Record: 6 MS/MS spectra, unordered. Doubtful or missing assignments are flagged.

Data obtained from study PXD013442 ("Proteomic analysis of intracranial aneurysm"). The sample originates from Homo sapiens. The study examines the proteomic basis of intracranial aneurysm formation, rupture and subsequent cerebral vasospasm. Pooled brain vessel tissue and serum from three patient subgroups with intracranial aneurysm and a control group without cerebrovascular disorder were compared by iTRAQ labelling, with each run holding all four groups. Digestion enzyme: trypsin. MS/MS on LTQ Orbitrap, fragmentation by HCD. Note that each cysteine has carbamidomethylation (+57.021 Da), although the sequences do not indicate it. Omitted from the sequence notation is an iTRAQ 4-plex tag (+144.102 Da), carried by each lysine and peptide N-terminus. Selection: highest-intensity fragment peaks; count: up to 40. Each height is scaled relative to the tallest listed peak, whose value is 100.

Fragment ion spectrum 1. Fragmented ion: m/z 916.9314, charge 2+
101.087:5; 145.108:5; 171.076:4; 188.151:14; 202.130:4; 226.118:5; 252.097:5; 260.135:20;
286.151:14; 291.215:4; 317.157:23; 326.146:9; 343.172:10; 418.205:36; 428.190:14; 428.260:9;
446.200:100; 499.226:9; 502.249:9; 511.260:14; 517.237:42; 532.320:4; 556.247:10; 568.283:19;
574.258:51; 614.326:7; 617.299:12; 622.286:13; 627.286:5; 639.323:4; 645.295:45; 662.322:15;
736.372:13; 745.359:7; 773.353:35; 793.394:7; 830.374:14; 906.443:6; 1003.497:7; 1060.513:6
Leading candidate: not identified

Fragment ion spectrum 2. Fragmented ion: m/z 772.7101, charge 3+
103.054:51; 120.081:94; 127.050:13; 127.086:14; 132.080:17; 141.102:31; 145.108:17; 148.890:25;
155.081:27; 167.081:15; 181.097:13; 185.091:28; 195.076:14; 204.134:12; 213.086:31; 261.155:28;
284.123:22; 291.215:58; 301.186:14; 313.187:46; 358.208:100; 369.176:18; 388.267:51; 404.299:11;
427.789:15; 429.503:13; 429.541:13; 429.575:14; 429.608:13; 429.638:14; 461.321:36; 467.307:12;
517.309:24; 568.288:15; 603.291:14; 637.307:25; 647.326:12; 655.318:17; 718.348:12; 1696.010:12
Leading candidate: ESYISDNLDLDMDQLEK (confidence 50%) / GTCLLSYSSSNDCPPELK (confidence 5%)
What each peak is (first sequence): 291.215 is y1, 568.288 is y8++, 145.108 is cleaved tag

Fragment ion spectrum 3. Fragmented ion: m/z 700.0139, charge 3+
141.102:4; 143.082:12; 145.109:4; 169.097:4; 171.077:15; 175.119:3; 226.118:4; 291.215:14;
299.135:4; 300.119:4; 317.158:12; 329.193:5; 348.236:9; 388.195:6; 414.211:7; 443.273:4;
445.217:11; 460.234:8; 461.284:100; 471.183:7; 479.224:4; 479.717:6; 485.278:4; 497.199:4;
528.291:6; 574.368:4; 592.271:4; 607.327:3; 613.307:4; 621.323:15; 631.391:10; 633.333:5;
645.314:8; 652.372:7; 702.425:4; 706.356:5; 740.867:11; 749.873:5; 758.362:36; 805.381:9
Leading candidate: unknown

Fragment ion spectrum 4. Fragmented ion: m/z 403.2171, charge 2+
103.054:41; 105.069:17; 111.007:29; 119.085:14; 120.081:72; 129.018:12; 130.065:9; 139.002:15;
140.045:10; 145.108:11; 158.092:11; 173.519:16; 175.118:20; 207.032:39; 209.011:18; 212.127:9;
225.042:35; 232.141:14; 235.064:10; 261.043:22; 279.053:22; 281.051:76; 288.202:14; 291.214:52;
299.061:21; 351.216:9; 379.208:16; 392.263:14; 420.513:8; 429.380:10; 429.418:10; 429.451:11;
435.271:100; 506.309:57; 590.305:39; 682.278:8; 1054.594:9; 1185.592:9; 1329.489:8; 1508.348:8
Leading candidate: unassigned

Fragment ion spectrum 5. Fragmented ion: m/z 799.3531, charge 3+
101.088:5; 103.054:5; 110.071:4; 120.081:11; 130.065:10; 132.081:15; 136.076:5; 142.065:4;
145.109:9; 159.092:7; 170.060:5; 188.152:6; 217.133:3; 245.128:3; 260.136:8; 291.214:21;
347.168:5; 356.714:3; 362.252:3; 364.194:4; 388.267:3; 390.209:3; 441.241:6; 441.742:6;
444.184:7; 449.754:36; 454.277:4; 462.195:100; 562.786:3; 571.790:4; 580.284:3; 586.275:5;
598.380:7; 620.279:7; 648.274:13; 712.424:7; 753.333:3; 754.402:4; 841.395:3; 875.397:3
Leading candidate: no peptide assigned

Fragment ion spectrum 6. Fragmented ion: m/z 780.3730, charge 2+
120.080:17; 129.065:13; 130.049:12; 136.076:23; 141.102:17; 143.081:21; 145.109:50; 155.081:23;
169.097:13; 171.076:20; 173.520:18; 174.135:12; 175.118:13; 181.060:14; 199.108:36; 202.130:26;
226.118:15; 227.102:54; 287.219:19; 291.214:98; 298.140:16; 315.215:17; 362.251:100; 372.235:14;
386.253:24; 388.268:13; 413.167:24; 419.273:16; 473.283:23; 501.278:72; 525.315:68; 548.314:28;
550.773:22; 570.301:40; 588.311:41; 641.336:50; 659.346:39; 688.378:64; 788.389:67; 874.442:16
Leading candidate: GITGSCGLM[+15.9949]ANYR (confidence 55%)
What each peak is: 175.118 is y1, 202.130 is b1, 315.215 is b2, 473.283 is b4, 174.135 is a1, 287.219 is a2, 388.268 is a3, 136.076 is Y immonium, 145.109 is cleaved tag